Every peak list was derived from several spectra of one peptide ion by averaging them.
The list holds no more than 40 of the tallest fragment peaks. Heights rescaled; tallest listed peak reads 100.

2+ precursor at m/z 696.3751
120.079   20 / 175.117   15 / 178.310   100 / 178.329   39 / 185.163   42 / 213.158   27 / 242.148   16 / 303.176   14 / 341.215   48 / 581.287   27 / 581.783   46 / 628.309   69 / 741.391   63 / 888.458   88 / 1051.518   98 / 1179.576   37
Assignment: VLQYFISTHGAR
Reliability: 99%
Formula: C64H98N18O17; Share of listed intensity explained: 81%; Cleavages seen: 7 of 11; Protein: DNA-directed RNA polymerase subunit beta' (rpoC, P0A8T7); Residues: 769-780; Taxon: Escherichia coli; Stretches of unproven order: V1-L2, S7-H9, G10-A11
What each peak is: 1051.52 y9, 888.46 y8, 628.31 y6, 741.39 y7, 341.22 b3, 581.78 y10-NH3++, 185.16 a2, 1179.58 y10, 581.29 y10-H2O++, 213.16 b2, 120.08 immonium F, 242.15 internal LQ, 175.12 y1, 303.18 y3

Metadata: Taxonomy: Escherichia coli. The fragments were produced by HCD.